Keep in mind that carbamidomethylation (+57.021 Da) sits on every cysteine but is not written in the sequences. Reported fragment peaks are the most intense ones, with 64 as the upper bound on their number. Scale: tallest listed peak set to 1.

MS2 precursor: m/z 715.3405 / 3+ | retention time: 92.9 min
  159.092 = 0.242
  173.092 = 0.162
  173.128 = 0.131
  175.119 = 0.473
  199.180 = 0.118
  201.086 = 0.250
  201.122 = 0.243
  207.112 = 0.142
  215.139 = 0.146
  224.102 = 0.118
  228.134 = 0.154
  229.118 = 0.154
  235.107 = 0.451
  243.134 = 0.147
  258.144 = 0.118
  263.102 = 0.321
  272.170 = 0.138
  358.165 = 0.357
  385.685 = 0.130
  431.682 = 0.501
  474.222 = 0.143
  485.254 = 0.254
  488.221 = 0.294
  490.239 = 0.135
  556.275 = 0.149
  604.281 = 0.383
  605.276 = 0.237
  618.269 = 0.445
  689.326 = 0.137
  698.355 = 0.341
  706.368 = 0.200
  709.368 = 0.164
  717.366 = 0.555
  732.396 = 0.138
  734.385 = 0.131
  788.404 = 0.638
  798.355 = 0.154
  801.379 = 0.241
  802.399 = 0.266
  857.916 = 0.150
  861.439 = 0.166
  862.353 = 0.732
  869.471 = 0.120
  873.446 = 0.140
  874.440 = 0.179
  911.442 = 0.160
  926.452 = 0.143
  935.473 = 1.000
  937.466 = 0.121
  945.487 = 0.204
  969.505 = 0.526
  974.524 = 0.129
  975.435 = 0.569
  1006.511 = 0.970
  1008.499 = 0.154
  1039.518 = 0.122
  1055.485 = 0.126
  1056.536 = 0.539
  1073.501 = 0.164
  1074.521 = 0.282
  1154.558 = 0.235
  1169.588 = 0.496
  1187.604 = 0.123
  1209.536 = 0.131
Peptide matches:
1) M(+15.99)IHGYPM(+15.99)IYAFALNWER [confident]
Elemental formula: C100H142N24O25S2 | Calculated monoisotopic mass: 2143.0019 Da | Precursor mass error: -1.1 ppm | Matched intensity: 54% | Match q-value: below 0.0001 | Species: Mus musculus | Residues whose order the peaks leave open: M1-Y5, W15-E16
Matched peaks: 159.092: immonium W | 175.119: y1 | 207.112: internal YA-CO | 228.134: internal LN | 235.107: internal YA | 358.165: b6++ | 431.682: b7++ | 488.221: b8++ | 490.239: y3 | 604.281: y4 | 605.276: b10++ | 618.269: b5 | 717.366: y5 | 788.404: y6 | 798.355: b7-CH4SO | 862.353: b7 | 911.442: b8-CH4SO | 935.473: y7 | 975.435: b8 | 1006.511: y8 | 1169.588: y9 | 1209.536: b10

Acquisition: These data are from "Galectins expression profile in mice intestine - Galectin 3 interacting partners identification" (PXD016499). The sample was prepared from Mus musculus. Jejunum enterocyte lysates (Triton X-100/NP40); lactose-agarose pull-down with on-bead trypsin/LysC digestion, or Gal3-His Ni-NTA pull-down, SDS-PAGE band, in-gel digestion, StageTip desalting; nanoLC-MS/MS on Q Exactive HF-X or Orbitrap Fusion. Recorded for this sample: strain: C57BL/6; material: jejunum enterocytes. The proteins underwent trypsin digestion. Fragmentation was done with HCD.